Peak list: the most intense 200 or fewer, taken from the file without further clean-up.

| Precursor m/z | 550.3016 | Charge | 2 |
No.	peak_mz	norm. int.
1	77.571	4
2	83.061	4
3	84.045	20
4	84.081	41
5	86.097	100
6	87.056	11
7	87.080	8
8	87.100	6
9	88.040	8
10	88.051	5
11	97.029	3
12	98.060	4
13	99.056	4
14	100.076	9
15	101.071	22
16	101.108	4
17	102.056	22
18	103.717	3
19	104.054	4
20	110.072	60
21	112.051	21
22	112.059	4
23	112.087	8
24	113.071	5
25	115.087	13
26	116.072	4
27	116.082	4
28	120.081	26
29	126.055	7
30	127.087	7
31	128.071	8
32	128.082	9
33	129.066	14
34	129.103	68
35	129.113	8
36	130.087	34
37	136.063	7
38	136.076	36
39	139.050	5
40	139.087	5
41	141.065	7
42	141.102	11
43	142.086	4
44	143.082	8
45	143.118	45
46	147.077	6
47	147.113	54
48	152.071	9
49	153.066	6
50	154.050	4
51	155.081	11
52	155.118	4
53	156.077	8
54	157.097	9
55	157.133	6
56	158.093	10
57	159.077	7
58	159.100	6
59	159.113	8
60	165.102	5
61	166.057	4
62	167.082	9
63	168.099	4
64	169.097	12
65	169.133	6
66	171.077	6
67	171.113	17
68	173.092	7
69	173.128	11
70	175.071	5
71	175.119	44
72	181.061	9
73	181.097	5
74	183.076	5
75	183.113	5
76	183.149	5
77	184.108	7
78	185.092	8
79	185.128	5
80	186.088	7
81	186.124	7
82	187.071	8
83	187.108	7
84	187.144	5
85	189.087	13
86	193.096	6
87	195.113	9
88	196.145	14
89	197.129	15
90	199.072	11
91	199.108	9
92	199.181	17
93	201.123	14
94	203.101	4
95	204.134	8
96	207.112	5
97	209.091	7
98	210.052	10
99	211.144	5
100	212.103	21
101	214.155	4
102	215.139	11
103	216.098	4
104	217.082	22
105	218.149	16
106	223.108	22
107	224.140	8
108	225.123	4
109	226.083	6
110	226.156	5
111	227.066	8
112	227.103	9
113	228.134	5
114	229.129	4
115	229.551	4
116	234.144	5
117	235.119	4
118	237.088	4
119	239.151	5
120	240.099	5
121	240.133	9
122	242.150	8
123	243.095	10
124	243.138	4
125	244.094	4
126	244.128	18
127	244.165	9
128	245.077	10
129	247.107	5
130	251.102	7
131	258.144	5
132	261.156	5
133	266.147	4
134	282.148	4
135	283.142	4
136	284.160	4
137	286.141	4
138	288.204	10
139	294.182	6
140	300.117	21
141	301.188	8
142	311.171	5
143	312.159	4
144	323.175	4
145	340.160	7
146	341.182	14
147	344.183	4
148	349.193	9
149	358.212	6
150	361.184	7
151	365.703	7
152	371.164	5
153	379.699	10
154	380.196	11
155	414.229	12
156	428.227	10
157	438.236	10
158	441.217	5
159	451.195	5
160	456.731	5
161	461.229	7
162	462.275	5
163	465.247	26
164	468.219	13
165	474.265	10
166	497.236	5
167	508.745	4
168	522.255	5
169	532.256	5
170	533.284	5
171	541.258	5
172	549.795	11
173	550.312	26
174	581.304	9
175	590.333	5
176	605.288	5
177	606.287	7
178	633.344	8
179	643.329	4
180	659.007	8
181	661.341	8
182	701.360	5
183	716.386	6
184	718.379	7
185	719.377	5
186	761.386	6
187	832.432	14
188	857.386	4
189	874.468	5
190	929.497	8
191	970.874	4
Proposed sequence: AVPNQQIMAK
Confidence in the match: very high
Modified residues: none; Elemental formula: C47H82N14O14S; Precursor error: +2.8 ppm; Intensity explained: 30%; Source protein: HTH cro/C1-type domain-containing protein (mbf-1, Q9XTV4); Organism: Caenorhabditis elegans
Labelled peaks:
84.045: immonium Q-NH3
84.081: immonium K-NH3
86.097: immonium L/I
87.056: immonium N
87.100: immonium L/I iso1
101.071: immonium Q
101.108: immonium K
104.054: immonium M
129.103: y1-H2O
130.087: y1-NH3
143.118: a2
147.113: y1
171.113: b2
201.123: y2-NH3
218.149: y2
311.171: int VPN
340.160: int PNQ
349.193: y3
371.164: int NQQ
456.731: y8-NH3^2
462.275: y4
465.247: y8^2
468.219: int PNQQ
581.304: int PNQQI
590.333: y5
701.360: y6-NH3
718.379: y6
719.377: y6 iso1
832.432: y7
929.497: y8

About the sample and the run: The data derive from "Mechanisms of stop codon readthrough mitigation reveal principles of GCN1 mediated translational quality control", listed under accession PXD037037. Organisms in this study: Caenorhabditis elegans and Homo sapiens. Proteins were cut into peptides with trypsin. The spectra come from Q Exactive HF, and fragmentation was by HCD.